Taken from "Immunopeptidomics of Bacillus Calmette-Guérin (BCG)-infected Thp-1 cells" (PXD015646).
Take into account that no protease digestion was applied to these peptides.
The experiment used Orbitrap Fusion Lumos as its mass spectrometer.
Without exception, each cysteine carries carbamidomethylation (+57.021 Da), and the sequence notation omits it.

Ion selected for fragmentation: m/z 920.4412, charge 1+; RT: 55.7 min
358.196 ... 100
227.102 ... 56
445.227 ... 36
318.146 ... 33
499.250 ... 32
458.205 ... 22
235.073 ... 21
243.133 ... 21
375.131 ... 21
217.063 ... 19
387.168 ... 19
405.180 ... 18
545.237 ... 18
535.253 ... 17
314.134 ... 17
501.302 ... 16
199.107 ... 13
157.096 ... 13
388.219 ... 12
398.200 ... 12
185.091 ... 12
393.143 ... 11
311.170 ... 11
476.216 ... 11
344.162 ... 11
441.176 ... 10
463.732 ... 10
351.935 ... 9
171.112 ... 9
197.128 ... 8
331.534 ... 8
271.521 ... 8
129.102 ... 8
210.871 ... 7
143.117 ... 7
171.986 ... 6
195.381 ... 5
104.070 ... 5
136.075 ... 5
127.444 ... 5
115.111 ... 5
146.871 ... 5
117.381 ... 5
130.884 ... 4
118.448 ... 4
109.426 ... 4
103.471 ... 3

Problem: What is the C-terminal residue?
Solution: It is leucine or isoleucine (L/I).

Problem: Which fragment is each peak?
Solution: 358.196 y3 +PEL, 445.227 y4 +S, 171.112 b2 +GL, 318.146 b3 +M(ox), 405.180 b4 +S, 476.216 b5 +A, 243.133 y2-H2O, 387.168 b4-H2O, 458.205 b5-H2O, 499.250 b6-CH4SO, 545.237 b6-H2O, 143.117 a2, 314.134 internal SPE, 393.143 internal M(ox)SAS

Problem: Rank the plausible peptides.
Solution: GLM(ox)SASPEL [0.99]